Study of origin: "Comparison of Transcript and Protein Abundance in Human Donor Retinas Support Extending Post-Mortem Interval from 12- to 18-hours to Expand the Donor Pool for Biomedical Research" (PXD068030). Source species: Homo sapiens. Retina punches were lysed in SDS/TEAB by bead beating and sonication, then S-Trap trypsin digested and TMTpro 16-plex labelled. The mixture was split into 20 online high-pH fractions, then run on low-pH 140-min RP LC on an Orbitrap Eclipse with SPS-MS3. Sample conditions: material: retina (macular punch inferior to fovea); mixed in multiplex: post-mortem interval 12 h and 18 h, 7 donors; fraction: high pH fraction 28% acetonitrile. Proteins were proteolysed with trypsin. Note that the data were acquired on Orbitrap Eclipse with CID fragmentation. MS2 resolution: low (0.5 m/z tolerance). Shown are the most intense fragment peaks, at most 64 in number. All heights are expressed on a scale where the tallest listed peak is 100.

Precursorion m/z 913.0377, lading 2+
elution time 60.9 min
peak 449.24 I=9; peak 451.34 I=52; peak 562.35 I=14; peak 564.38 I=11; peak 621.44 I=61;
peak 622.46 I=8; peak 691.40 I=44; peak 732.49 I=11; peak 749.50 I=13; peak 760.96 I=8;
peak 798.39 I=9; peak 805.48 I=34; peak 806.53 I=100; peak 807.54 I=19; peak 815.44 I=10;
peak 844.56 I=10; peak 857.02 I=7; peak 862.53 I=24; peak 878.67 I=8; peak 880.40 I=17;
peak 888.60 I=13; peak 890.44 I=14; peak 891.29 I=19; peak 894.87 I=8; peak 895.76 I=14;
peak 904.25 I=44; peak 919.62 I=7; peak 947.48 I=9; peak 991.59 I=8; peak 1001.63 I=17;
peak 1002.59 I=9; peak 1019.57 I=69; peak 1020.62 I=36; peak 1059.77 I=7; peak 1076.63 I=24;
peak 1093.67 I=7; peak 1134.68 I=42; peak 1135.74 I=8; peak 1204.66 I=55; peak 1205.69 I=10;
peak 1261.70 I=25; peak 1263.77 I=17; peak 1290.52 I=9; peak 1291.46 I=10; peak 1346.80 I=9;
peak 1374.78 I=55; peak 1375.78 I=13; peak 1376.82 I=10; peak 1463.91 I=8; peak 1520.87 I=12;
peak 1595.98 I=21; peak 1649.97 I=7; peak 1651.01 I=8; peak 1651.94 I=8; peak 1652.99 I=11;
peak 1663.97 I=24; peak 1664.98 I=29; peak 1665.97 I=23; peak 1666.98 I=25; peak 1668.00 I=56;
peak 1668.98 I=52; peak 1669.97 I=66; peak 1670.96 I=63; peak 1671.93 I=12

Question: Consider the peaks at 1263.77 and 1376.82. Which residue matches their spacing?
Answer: For a gap of 113.05, the match is leucine or isoleucine (L/I), with residue mass 113.08.

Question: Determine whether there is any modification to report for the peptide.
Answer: Yes, a TMTpro tag on the N-terminus and a TMTpro tag on K12.

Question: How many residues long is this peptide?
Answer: Residue count: 12.

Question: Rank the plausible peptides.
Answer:
  (+304.21)-GSLENTLGQGLK(+304.21) - 0.99

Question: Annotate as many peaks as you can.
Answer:
- y1+, 451.34
- y2+, 564.38
- y3+, 621.44
- y4+, 749.50
- y5+, 806.53
- y6+, 919.62
- y7+, 1020.62
- y8+, 1134.68
- y9+, 1263.77
- y10+, 1376.82
- y11+, 1463.91
- b2+, 449.24
- b3+, 562.35
- b4+, 691.40
- b5+, 805.48
- b7+, 1019.57
- b8+, 1076.63
- b9+, 1204.66
- b10+, 1261.70
- b11+, 1374.78
- b7-H2O+, 1001.63
- b8-NH3+, 1059.77
- a7+, 991.59
- a11+, 1346.80
- y4-NH3+ or y11++, 732.49
- p-H2O++, 904.25
- y3+ M+1, 622.46
- y5+ M+1, 807.54
- y8+ M+1, 1135.74
- b9+ M+1, 1205.69
- b11+ M+1, 1375.78

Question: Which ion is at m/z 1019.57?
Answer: m/z 1019.57 is due to b7+, that is, the first 7 residues (GSLENTL), charge 1+.